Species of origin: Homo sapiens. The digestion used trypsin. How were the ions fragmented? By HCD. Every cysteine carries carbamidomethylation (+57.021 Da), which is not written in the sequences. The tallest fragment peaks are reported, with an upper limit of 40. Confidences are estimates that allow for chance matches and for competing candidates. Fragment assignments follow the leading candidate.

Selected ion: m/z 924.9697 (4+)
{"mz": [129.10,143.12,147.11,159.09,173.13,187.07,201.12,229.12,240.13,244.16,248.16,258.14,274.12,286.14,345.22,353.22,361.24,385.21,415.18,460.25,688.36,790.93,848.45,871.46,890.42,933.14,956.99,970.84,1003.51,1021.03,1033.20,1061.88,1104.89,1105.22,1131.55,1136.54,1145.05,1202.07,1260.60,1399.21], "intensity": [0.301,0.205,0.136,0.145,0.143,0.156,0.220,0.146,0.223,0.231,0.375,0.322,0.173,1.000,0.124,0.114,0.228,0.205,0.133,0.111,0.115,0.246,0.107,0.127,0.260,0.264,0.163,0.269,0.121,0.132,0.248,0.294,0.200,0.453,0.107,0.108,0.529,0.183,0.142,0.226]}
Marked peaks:
- y1 +K, 147.11
- y2 +T, 248.16
- y3 +L, 361.24
- y14 2+, 790.93
- y15 2+ +D, 848.45
- y25 2+, 1399.21
- y25 3+, 933.14
- y26 3+ +I, 970.84
- y28 3+ +SW, 1061.88
- y29 3+ +E, 1104.89
- b2 +AD, 187.07
- b3 +V, 286.14
- b4 +V, 385.21
- y1-H2O, 129.10
- a3, 258.14
- SL-CO internal, 173.13
- SL internal, 201.12
- VE internal, 229.12
- SW internal, 274.12
- immonium W, 159.09
- y29 3+ isotope, 1105.22
Peptide candidates:
- ADVVESWIGEKENSLKTDDYGRDLSSVQTLLTK	90%
Chemical formula: C160H258N42O58
Calculated mass: 3695.8530 Da
Matched intensity: 62%
Backbone bonds with an ion: 11 of 32
Organism: Homo sapiens
Stretches of unproven order: A1-D2, S6-W7, G9-D18, Y20-L30